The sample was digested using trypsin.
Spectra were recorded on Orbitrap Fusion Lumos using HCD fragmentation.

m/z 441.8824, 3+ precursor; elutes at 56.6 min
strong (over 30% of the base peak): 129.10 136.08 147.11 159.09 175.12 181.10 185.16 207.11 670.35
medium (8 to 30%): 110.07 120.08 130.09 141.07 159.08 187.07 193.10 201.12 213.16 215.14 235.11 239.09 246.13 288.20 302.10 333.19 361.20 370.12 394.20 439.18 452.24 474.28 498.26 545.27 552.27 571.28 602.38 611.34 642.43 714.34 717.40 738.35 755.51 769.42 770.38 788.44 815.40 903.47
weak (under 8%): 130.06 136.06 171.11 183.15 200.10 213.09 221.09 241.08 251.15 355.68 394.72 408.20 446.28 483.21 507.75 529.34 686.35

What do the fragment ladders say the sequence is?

With a charge of 3+, the precursor at m/z 441.8824 amounts to 1322.625 Da as a neutral molecule.

The y ladder begins at 19.018 (water plus a proton) and is read from the C-terminus:
y1 175.12: +156.10 = R
y2 288.20: +113.08 = L/I
y3 474.28: +186.08 = W
y4 602.38: +128.10 = K
y5 717.40: +115.02 = D
y6 788.44: +71.04 = A
y7 903.47: +115.03 = D
Remaining mass between the last y ion and MH+: 420.16 = an unresolved gap

From these steps alone: [420.16 Da]DADKWLR. Each L may be isoleucine.

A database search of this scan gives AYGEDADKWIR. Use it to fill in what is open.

- AYGE: calculated 420.164, observed 420.16
The peptide's calculated mass is 1322.626 Da.

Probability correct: 99%
Peak annotations: 175.12 (y1 +R) | 288.20 (y2 +I) | 474.28 (y3 +W) | 602.38 (y4 +K) | 717.40 (y5 +D) | 788.44 (y6 +A) | 394.72 (y6++) | 903.47 (y7 +D) | 452.24 (y7++) | 545.27 (y9++ +GE) | 235.11 (b2 +AY) | 507.75 (y8-H2O++) | 207.11 (a2) | 302.10 (internal GED) | 136.08 (imm(Y)) | 159.09 (imm(W))